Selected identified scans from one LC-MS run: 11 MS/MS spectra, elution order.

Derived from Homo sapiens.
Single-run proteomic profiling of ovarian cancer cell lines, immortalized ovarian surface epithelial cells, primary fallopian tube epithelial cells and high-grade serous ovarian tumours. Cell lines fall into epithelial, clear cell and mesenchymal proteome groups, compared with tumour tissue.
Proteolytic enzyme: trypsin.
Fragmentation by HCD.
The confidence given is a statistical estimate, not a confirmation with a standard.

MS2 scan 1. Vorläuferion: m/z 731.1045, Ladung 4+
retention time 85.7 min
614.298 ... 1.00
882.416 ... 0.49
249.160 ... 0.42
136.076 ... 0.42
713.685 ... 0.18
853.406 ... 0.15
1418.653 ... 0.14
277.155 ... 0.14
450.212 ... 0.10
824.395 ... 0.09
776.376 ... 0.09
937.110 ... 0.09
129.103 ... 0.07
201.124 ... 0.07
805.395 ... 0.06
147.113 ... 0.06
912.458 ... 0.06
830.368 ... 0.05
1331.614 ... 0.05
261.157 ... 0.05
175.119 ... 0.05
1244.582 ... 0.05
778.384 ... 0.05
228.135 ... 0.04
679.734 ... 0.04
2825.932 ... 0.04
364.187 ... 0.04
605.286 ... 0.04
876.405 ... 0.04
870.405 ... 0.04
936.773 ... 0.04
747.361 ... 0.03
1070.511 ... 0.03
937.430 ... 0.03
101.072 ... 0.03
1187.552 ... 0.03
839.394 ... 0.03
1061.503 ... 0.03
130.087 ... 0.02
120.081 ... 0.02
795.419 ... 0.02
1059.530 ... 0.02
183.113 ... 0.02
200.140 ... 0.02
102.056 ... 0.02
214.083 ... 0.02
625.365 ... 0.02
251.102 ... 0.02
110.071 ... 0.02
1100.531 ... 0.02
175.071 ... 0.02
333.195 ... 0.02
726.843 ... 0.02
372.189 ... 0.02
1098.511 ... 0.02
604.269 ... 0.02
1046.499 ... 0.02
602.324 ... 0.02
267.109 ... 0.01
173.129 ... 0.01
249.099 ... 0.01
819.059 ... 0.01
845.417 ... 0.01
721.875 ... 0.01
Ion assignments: y1 +R = 175.119 | y4 +MGS = 450.212 | y11++ = 614.298 | y21+++ = 713.685 | y22+++ +T = 747.361 | y23+++ +S = 776.376 | y24+++ +S = 805.395 | y25+++ +G = 824.395 | y26+++ +S = 853.406 | y27+++ +S = 882.416 | y28+++ +Y = 936.773 | b2 +LY = 277.155 | b3 +S = 364.187 | y21-NH3++ = 1061.503 | b18-NH3++ = 839.394 | a2 = 249.160 | prec-NH3++++ = 726.843 | int SS = 175.071 | int YS = 251.102 | imm. Q = 101.072 | imm. Y = 136.076 | y28+++ 13C = 937.110
Interpretation: LYSSGSSTPTGLAGGSRDPPRQPSDMGSR
Confidence in the match: 90%
Theoretical neutral mass: 2920.3733 Da
Precursor mass error: +5.3 ppm
Bond coverage: 11 of 28
Taxon: Homo sapiens
Neutral mass: 2920.389 Da

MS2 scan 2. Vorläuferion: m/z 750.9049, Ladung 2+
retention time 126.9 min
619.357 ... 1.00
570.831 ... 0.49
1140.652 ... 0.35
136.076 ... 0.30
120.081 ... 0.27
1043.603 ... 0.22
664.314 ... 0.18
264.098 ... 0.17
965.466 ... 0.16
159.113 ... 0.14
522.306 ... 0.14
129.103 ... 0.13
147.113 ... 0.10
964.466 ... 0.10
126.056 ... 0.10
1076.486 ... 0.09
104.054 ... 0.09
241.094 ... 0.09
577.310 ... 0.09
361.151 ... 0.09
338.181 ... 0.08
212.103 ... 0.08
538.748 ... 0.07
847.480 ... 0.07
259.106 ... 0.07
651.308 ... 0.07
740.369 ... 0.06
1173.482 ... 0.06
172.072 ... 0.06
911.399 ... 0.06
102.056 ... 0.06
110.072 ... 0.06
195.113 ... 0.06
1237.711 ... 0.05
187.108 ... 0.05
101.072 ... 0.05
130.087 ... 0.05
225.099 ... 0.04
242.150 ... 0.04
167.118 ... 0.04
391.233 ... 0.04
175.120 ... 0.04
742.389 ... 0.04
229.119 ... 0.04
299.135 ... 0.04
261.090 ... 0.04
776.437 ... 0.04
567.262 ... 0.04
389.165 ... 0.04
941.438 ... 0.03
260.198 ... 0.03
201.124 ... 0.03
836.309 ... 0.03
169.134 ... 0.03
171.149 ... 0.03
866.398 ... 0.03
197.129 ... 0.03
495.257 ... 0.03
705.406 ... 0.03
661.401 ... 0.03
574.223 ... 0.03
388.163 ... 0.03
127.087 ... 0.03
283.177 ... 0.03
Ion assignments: y1 +R = 175.120 | y5 = 577.310 | y6 +K = 705.406 | y7 +A = 776.437 | y8 +A = 847.480 | y10 +PV = 1043.603 | y10++ = 522.306 | y11 +P = 1140.652 | y11++ = 570.831 | y12 +P = 1237.711 | y12++ = 619.357 | b2 +[Carbamyl]-GY = 264.098 | b3 +P = 361.151 | prec-NH3++ = 742.389 | int PP-CO = 167.118 | int PV-CO = 169.134 | int PP = 195.113 | int PV = 197.129 | int VAA = 242.150 | int PPPV = 391.233 | imm. F = 120.081 | imm. Y = 136.076
Interpretation: [Carbamyl]-GYPPPVAAKPTFGR
Confidence in the match: 99%
Theoretical neutral mass: 1499.7885 Da
Precursor mass error: +4.5 ppm
Bond coverage: 8 of 13
Taxon: Homo sapiens
Neutral mass: 1499.795 Da
Probably co-isolated: HSIPSEMEFDPNSNPPC[Carbamidomethyl]YK/3 at m/z 750.33, with y1 = 147.113 | b2 = 225.099 | b3 = 338.181 | y4 = 567.262 | b6 = 651.308 | y5 = 664.314 | b8 = 911.399 | y9 = 1076.486

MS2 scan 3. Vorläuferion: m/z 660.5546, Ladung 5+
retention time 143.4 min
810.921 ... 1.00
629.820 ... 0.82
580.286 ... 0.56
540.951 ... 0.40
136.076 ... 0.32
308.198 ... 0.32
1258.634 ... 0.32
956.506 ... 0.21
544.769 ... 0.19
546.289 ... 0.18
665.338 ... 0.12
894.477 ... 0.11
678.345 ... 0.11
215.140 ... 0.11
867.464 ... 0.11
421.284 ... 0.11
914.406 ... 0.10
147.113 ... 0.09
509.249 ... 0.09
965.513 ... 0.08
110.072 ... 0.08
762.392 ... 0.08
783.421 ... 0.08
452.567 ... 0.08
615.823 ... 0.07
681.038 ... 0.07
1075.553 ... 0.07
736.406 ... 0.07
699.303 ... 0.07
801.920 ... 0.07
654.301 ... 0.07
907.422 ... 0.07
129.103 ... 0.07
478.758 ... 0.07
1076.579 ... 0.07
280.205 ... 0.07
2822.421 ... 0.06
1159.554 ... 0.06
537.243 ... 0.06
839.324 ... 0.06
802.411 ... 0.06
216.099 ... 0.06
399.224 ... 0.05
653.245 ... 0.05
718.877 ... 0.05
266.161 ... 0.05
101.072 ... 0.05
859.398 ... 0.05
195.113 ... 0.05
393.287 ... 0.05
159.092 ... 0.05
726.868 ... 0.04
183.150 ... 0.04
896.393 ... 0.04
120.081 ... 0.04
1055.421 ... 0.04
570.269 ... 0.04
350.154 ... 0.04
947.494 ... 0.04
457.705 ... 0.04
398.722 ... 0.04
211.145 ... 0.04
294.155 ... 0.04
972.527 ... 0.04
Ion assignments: y1 +K = 147.113 | y5 = 546.289 | y9 = 956.506 | y9++ = 478.758 | y13++ = 718.877 | y14++ +S = 762.392 | y15++ +P = 810.921 | y15+++ = 540.951 | y16++ +I = 867.464 | y18++ +PL = 972.527 | y19+++ +P = 681.038 | y31+++ = 1076.579 | b10++ = 509.249 | b11++ +A = 544.769 | b12 +A = 1159.554 | b12++ = 580.286 | b13 +V = 1258.634 | b13++ = 629.820 | b14++ +P = 678.345 | b14+++ = 452.567 | b15++ +P = 726.868 | b16++ +L = 783.421 | y1-H2O = 129.103 | y15-H2O++ = 801.920 | y15-NH3++ = 802.411 | a2 = 101.072 | int PL-CO = 183.150 | int PP = 195.113 | int PL = 211.145 | int SQ = 216.099 | int HK = 266.161 | int PPL = 308.198 | int PPLI = 421.284 | int PSSQH = 537.243 | int PSSQHK = 665.338 | imm. H = 110.072 | imm. F = 120.081
Interpretation: AGHFEPLHGAAAVPPLIPSSQHKPEALPSNTK
Confidence in the match: 90%
Theoretical neutral mass: 3297.7258 Da
Precursor mass error: +3.3 ppm
Bond coverage: 14 of 31
Taxon: Homo sapiens
Neutral mass: 3297.737 Da

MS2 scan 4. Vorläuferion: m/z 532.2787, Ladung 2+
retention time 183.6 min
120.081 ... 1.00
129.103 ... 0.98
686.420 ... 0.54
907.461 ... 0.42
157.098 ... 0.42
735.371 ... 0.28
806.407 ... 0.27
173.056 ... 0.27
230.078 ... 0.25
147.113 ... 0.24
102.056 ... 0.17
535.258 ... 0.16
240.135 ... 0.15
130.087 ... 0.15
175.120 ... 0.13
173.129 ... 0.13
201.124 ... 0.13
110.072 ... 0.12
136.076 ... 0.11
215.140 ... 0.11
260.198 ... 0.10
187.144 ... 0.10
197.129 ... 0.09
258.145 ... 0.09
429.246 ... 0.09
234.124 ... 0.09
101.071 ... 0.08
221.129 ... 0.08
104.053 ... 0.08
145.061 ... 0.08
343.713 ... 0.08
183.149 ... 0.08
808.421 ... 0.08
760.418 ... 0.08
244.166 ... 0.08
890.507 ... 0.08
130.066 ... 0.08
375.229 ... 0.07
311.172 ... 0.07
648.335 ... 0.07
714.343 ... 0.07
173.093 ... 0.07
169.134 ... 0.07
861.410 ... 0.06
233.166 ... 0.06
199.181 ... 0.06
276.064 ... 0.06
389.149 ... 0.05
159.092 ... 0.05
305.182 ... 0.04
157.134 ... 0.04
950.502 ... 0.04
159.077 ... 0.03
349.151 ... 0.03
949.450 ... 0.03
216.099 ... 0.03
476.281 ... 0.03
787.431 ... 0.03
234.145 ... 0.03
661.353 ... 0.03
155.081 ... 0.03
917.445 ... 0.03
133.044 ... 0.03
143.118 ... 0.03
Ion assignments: y1 +K = 147.113 | y2 +L = 260.198 | y3 +D = 375.229 | y4 +C[Carbamidomethyl] = 535.258 | y5 +L = 648.335 | y6 +S = 735.371 | y7 +A = 806.407 | y8 +T = 907.461 | b1 +[Carbamyl]-I = 157.098 | b2 +T = 258.145 | b8 = 917.445 | y1-NH3 = 130.087 | b2-H2O = 240.135 | b3-H2O = 311.172 | a1 = 129.103 | int TA-H2O = 155.081 | int AS = 159.077 | int TA = 173.093 | int SL-CO = 173.129 | int SL = 201.124 | int C[Carbamidomethyl]D = 276.064 | int LC[Carbamidomethyl]D = 389.149 | imm. C(cam) = 133.044
Interpretation: [Carbamyl]-ITASLC[Carbamidomethyl]DLK
Confidence in the match: 99%
Theoretical neutral mass: 1062.5379 Da
Precursor mass error: +4.6 ppm
Bond coverage: 8 of 8
Taxon: Homo sapiens
Neutral mass: 1062.543 Da

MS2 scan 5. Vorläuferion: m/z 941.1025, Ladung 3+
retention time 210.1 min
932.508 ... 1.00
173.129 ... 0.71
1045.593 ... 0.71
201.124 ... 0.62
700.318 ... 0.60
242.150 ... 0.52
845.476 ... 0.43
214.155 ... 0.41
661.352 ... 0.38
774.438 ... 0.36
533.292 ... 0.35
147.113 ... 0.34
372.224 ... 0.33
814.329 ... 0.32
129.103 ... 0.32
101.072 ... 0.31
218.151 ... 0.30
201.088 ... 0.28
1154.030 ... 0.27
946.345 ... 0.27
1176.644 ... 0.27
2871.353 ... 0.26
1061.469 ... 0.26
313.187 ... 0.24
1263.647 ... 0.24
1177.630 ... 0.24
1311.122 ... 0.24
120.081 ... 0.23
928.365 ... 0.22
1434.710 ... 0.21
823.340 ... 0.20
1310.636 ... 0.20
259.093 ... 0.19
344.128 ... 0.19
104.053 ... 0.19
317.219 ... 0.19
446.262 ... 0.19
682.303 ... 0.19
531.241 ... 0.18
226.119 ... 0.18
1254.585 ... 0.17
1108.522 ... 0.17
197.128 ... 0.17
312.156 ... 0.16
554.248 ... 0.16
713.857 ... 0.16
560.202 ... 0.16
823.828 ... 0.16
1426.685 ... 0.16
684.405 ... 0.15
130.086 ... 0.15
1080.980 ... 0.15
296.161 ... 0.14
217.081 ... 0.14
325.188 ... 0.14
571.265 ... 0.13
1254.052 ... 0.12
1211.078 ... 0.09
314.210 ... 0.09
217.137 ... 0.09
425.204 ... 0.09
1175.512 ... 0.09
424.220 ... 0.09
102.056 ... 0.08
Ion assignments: y1 +K = 147.113 | y2 +A = 218.151 | y3 +V = 317.219 | y4 +E = 446.262 | y5 +S = 533.292 | y6 +Q = 661.352 | y7 +I = 774.438 | y8 +A = 845.476 | y9 +S = 932.508 | y10 +L = 1045.593 | y11 +M = 1176.644 | b2 +QL = 242.150 | b3 +A = 313.187 | b6 +EEE = 700.318 | y1-H2O = 129.103 | y1-NH3 = 130.086 | y2-NH3 = 201.124 | b3-NH3 = 296.161 | b4-H2O = 424.220 | b4-NH3 = 425.204 | b5-NH3 = 554.248 | b6-H2O = 682.303 | a1 = 101.072 | a2 = 214.155 | int AE = 201.088 | int DT = 217.081 | int EE = 259.093 | int PMD = 344.128 | int PMDTD = 560.202 | imm. E = 102.056 | imm. M = 104.053
Interpretation: QLAEEEPMDTDQGNSMLSAIQSEVAK
Confidence in the match: 99%
Theoretical neutral mass: 2820.2794 Da
Precursor mass error: +2.2 ppm
Bond coverage: 14 of 25
Taxon: Homo sapiens
Neutral mass: 2820.286 Da

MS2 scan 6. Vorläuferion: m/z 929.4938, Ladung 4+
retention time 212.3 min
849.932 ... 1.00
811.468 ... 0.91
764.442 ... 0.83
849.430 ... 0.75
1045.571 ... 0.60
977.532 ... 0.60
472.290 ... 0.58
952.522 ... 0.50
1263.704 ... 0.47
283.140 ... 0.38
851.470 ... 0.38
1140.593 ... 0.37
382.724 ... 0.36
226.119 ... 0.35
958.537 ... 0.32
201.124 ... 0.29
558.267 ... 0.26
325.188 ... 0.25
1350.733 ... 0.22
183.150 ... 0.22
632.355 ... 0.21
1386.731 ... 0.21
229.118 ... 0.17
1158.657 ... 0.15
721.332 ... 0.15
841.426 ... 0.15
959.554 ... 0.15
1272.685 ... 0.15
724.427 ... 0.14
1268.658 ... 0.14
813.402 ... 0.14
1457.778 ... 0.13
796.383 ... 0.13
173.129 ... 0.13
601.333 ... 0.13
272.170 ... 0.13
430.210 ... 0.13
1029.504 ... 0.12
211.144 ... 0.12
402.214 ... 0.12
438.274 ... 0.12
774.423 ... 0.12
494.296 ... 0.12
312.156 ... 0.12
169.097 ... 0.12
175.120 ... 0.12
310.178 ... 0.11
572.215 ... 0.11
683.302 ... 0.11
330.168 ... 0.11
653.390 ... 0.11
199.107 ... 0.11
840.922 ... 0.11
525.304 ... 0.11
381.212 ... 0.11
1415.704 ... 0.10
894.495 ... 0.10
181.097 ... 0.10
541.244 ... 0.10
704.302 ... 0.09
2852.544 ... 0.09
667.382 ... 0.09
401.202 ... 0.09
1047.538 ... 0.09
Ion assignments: y1 +R = 175.120 | y2 +P = 272.170 | y6 = 667.382 | y7 +P = 764.442 | y7++ = 382.724 | y8 +S = 851.470 | y9 +T = 952.522 | y12 +PTI = 1263.704 | y12++ = 632.355 | y13 +S = 1350.733 | y17++ = 894.495 | b2 +EV = 229.118 | b3 +T = 330.168 | b6 +PIL = 653.390 | b7 +A = 724.427 | b3-H2O = 312.156 | a2 = 201.124 | int GPQ = 283.140 | int PQV = 325.188 | int PQVL = 438.274 | int PQVLS = 525.304
Interpretation: EVTPILAQTQSSGPQTSTTPQVLSPTITSPPNALPR
Confidence in the match: 90%
Theoretical neutral mass: 3713.9476 Da
Precursor mass error: -0.4 ppm
Bond coverage: 13 of 35
Taxon: Homo sapiens
Neutral mass: 3713.946 Da

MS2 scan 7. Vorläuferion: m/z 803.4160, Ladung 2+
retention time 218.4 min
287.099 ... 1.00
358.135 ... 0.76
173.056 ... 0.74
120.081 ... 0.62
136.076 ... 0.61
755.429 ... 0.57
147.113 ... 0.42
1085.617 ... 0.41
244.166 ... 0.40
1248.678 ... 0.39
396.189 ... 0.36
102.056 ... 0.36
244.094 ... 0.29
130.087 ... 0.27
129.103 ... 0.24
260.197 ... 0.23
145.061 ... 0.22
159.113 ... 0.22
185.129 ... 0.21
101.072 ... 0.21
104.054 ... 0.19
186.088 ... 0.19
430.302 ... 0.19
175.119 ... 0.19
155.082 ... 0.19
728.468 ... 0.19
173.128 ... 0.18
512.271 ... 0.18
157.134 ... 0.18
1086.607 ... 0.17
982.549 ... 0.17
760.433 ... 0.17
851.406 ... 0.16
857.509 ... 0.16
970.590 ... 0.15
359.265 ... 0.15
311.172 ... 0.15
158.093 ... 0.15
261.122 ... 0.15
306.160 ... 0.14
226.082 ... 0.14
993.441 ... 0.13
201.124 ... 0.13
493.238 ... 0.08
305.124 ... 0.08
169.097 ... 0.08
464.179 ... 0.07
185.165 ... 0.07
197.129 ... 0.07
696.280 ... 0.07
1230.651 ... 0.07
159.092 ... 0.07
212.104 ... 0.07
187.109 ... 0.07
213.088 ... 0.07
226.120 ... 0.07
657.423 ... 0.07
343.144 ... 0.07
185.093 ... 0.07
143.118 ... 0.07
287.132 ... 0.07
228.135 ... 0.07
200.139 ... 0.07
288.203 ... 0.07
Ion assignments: y1 +K = 147.113 | y2 +L = 260.197 | y3 +V = 359.265 | y4 +A = 430.302 | y6 +NL = 657.423 | y7 +A = 728.468 | y8 +E = 857.509 | y9 +L = 970.590 | y10 +D = 1085.617 | y11 +Y = 1248.678 | b1 +[Carbamyl]-E = 173.056 | b2 +N = 287.099 | b3 +A = 358.135 | y1-H2O = 129.103 | y1-NH3 = 130.087 | a1 = 145.061 | int LA-CO = 157.134 | int NA-CO = 158.093 | int LA = 185.129 | int NA = 186.088 | int NL-CO = 200.139 | int NL = 228.135 | int NAYD = 464.179 | imm. E = 102.056 | imm. Y = 136.076
Interpretation: [Carbamyl]-ENAYDLEANLAVLK
Confidence in the match: 99%
Theoretical neutral mass: 1604.8046 Da
Precursor mass error: +8.0 ppm
Bond coverage: 12 of 13
Taxon: Homo sapiens
Neutral mass: 1604.817 Da

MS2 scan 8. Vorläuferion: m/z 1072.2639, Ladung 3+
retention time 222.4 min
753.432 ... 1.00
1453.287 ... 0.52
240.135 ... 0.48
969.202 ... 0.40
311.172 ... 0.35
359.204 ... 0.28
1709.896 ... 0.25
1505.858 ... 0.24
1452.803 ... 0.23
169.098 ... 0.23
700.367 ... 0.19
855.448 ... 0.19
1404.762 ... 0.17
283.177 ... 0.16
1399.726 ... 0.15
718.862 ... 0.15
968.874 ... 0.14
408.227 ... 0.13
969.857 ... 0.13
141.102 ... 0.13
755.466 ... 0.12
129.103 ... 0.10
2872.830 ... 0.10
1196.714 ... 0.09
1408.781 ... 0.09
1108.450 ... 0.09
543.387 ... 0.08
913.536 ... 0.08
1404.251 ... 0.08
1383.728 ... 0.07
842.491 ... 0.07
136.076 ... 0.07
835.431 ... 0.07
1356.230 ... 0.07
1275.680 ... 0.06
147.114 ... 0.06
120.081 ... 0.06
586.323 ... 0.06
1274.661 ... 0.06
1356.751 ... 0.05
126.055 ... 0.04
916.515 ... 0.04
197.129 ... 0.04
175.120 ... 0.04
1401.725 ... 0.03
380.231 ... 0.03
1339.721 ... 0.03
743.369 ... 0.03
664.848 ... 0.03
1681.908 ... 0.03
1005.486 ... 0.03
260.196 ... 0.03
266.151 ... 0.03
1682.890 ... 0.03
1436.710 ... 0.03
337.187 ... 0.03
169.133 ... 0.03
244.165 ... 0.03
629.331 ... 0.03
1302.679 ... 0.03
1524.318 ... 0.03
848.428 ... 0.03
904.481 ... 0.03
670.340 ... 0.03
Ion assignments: y1 +K = 147.114 | y2 +L = 260.196 | y5 +LGL = 543.387 | y7 +PD = 755.466 | y8 +S = 842.491 | y9 +A = 913.536 | y12 +GLL = 1196.714 | y14 +PD = 1408.781 | y15 +P = 1505.858 | y15++ = 753.432 | y19++ = 916.515 | y29++ = 1404.251 | y30++ +P = 1452.803 | b2 +PA = 169.098 | b3 +A = 240.135 | b4 +A = 311.172 | b5 +P = 408.227 | b15 = 1383.728 | b19 = 1709.896 | b19++ = 855.448 | y1-H2O = 129.103 | a2 = 141.102 | a4 = 283.177 | a5 = 380.231 | a19 = 1681.908 | int APP = 266.151 | int AAPP = 337.187 | y29++ 13C = 1404.762
Interpretation: PAAAPPPTPLRADGAPSAAPPDGLLASPDLGLLK
Confidence in the match: 90%
Theoretical neutral mass: 3213.7398 Da
Precursor mass error: +9.4 ppm
Bond coverage: 14 of 33
Taxon: Homo sapiens
Neutral mass: 3213.770 Da

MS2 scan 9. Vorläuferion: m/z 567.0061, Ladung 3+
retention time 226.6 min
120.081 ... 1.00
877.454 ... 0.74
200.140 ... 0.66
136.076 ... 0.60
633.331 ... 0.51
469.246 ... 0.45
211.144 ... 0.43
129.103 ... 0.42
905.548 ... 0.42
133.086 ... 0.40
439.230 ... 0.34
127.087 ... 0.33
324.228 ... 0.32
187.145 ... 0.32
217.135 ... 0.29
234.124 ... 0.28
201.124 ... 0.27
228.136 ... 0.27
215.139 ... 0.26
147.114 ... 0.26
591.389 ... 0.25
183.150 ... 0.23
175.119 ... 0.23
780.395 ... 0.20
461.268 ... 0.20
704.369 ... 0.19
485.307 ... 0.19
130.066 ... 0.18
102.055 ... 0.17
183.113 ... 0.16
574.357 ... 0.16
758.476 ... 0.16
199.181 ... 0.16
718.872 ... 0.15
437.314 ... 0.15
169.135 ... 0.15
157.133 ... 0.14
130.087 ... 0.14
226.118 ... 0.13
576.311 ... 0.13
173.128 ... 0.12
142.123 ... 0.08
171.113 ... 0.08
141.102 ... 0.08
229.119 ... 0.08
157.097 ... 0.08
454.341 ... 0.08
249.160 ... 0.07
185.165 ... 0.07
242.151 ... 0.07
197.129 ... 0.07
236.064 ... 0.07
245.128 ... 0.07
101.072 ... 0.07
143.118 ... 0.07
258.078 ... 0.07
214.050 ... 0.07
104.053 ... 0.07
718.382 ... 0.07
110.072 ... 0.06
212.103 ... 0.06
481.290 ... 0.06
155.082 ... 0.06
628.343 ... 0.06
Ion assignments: y1 +R = 175.119 | y5 = 576.311 | y6 +G = 633.331 | y7 +F = 780.395 | y8 +P = 877.454 | y8++ = 439.230 | y13+++ = 481.290 | b1 +[Carbamyl]-L = 157.097 | y2-NH3 = 245.128 | a1 = 129.103 | int PLI = 324.228 | int PLIL = 437.314 | imm. F = 120.081
Interpretation: [Carbamyl]-LTPLILKPFGNSISR
Confidence in the match: 90%
Theoretical neutral mass: 1697.9828 Da
Precursor mass error: +8.0 ppm
Bond coverage: 7 of 14
Taxon: Homo sapiens
Neutral mass: 1697.996 Da

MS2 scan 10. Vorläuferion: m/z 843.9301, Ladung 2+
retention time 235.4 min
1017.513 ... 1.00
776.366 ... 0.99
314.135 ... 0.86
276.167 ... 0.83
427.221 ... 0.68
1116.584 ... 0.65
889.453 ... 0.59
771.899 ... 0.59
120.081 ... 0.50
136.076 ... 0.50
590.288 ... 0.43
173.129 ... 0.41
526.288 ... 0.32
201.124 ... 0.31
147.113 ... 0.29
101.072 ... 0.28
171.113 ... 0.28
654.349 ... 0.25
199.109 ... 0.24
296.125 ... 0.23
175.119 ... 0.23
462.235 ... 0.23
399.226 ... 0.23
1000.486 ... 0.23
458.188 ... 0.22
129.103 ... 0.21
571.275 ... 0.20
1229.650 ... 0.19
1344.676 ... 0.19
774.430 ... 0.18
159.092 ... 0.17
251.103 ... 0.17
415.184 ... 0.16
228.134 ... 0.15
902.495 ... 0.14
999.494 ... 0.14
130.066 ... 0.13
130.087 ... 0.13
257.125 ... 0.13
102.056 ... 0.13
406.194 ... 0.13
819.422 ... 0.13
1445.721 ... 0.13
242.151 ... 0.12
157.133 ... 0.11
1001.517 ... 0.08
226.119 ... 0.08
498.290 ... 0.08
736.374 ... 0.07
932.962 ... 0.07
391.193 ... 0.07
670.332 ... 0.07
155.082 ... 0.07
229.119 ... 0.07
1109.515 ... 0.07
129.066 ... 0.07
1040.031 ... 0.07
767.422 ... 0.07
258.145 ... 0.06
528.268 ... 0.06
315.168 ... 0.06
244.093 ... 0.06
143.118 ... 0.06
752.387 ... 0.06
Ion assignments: y1 +R = 175.119 | y2 +T = 276.167 | y3 +D = 391.193 | y4 +A = 462.235 | y5 +Q = 590.288 | y6 +W = 776.366 | y7 +L = 889.453 | y8 +Q = 1017.513 | y9 +V = 1116.584 | y10 +L = 1229.650 | y11 +D = 1344.676 | y12 +T = 1445.721 | y13++ +P = 771.899 | b4 = 458.188 | b5 +L = 571.275 | b6 +V = 670.332 | y8-H2O = 999.494 | y8-NH3 = 1000.486 | a3 = 315.168 | int PT-CO = 171.113 | int PT = 199.109 | int DL-CO = 201.124 | int VQ = 228.134 | int DL = 229.119 | int QL = 242.151 | int PTD-H2O = 296.125 | int PTD = 314.135 | int PTDL = 427.221 | int PTDLV = 526.288 | int PTDLVQ = 654.349 | imm. Q = 101.072 | imm. W = 159.092
Interpretation: [Carbamyl]-TPTDLVQLWQADTR
Confidence in the match: 99%
Theoretical neutral mass: 1685.8373 Da
Precursor mass error: +4.9 ppm
Bond coverage: 13 of 13
Taxon: Homo sapiens
Neutral mass: 1685.846 Da

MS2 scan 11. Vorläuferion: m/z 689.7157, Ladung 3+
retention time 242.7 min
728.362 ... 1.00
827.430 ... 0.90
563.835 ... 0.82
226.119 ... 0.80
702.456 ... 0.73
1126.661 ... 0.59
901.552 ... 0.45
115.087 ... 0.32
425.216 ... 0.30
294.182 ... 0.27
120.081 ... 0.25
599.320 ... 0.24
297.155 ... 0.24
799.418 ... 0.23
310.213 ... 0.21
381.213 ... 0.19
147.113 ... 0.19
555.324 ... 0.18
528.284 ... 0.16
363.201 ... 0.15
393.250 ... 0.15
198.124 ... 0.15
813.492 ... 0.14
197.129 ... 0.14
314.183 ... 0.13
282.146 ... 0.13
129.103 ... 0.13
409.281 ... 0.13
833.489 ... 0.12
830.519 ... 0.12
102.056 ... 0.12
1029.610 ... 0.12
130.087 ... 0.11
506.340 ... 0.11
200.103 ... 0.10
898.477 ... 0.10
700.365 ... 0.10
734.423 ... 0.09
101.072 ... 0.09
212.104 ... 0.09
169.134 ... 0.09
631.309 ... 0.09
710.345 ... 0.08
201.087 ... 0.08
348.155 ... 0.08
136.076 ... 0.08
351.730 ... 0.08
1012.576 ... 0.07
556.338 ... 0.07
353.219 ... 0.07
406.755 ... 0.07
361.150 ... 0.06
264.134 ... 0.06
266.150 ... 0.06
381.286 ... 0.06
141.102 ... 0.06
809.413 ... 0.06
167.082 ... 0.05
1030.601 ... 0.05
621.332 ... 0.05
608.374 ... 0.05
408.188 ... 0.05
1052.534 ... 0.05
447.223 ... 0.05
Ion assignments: y1 +K = 147.113 | y2 +F = 294.182 | y3 +V = 393.250 | y3++ = 197.129 | y4 +L = 506.340 | y6 +PV = 702.456 | y6++ = 351.730 | y7 +Q = 830.519 | y8 +A = 901.552 | y9 +Q = 1029.610 | y10 +P = 1126.661 | y10++ = 563.835 | b2 +[Carbamyl]-AP = 212.104 | y1-H2O = 129.103 | y1-NH3 = 130.087 | y7-NH3 = 813.492 | y9-NH3 = 1012.576 | y10-NH3++ = 555.324 | int PPS-H2O = 264.134 | int PPS = 282.146 | int PQA = 297.155 | int PVL = 310.213 | int FAE = 348.155 | int PPSV = 381.213 | int PVLV = 409.281 | int PQAQ = 425.216 | int VFAE = 447.223 | int PPSVF = 528.284 | int PPSVFA = 599.320 | int PQAQPV = 621.332 | int PSVFAE = 631.309 | imm. Q = 101.072 | imm. E = 102.056 | imm. F = 120.081
Interpretation: [Carbamyl]-APPSVFAEVPQAQPVLVFK
Confidence in the match: 99%
Theoretical neutral mass: 2066.1201 Da
Precursor mass error: +2.5 ppm
Bond coverage: 10 of 18
Taxon: Homo sapiens
Neutral mass: 2066.125 Da